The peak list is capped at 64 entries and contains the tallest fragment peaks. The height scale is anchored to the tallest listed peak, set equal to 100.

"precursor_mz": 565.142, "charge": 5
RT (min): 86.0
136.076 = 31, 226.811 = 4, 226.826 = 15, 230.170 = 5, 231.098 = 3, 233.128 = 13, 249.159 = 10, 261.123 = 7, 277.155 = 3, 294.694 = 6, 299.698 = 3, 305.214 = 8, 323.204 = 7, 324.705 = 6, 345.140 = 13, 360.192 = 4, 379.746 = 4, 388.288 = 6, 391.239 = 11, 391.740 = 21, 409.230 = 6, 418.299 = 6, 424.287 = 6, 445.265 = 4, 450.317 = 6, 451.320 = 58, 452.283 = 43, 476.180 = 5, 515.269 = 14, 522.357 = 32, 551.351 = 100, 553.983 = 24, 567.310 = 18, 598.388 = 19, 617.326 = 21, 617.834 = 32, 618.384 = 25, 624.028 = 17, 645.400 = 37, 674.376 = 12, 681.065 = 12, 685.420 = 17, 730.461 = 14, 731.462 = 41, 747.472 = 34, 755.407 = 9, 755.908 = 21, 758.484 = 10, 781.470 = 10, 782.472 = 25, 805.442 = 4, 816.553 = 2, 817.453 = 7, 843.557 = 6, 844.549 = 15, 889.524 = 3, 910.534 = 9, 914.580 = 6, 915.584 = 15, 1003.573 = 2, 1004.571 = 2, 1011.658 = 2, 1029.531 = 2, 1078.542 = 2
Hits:
* (+304.21)-FDLHPDPTK(+304.21)PLVALAFK(+304.21) | 0.99
Chemical formula: C116[13C]21H216N24[15N]6O32; Calculated monoisotopic mass: 2820.6724 Da; Explained intensity: 24%; Bond coverage: 8 of 16; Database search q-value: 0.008; Protein: Elongation factor G 2 (fusA2, Q6MP77); Taxon: Bdellovibrio bacteriovorus; Observed mass: 2820.674 Da; Residues whose order the peaks leave open: L3-H4, P5-D6, P7-K9, P10-L11, V12-A15
Explained peaks: 451.320 (y1), 598.388 (y2), 299.698 (y2 2+), 452.283 (b1), 567.310 (b2), 817.453 (b4), 409.230 (b4 2+), 1029.531 (b6), 515.269 (b6 2+), 553.983 (b9 3+), 624.028 (b11 3+), 424.287 (a1), 305.214 (tag ion)

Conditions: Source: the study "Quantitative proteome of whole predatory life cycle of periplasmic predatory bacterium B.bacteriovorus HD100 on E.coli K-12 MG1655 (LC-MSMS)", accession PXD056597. The sample derives from Bdellovibrio bacteriovorus HD100. The sample: strain: HD100 and K-12 MG1655; material: cell pellet; genotype: wild type; medium: Ca/HEPES buffer. Digest: trypsin. Run on Orbitrap Fusion Lumos.